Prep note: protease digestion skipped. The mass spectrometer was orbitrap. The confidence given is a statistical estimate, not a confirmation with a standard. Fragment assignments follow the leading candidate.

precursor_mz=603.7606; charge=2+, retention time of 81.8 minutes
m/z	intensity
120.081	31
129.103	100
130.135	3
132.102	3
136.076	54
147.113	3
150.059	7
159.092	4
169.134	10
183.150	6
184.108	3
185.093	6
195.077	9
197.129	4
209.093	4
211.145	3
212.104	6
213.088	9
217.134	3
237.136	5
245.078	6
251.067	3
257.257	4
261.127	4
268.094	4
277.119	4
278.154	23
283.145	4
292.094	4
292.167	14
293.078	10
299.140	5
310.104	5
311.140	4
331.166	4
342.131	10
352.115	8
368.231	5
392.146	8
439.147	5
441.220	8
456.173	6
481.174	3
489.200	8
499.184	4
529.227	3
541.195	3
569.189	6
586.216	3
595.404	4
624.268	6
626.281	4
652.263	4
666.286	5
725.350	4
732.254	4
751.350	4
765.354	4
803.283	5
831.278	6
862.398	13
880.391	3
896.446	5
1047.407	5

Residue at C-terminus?
Methionine, M.

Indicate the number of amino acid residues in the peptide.
9 residues.

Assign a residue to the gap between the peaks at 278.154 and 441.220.
It works out to 163.066, which fits tyrosine (Y) (residue mass 163.063).

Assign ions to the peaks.
150.059 [y1 +M] | 278.154 [y2 +K] | 441.220 [y3 +Y] | 751.350 [y5 +FY] | 880.391 [y6 +E] | 212.104 [b2 +NP] | 456.173 [b4 +DE] | 261.127 [y2-NH3] | 195.077 [b2-NH3] | 310.104 [b3-NH3] | 439.147 [b4-NH3] | 586.216 [b5-NH3] | 184.108 [a2] | 299.140 [a3] | 342.131 [internal-PDE] | 392.146 [internal-DEF] | 489.200 [internal-PDEF] | 652.263 [internal-PDEFY] | 120.081 [imm. F] | 136.076 [imm. Y]

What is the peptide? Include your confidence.
1. NPDEFYYKM (0.99)

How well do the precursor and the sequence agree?
Error in ppm: +0.3 (calculated m/z 603.7604).

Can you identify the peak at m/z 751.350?
You are looking at y5 at m/z 751.350, which corresponds to the last 5 residues (FYYKM), charge 1+.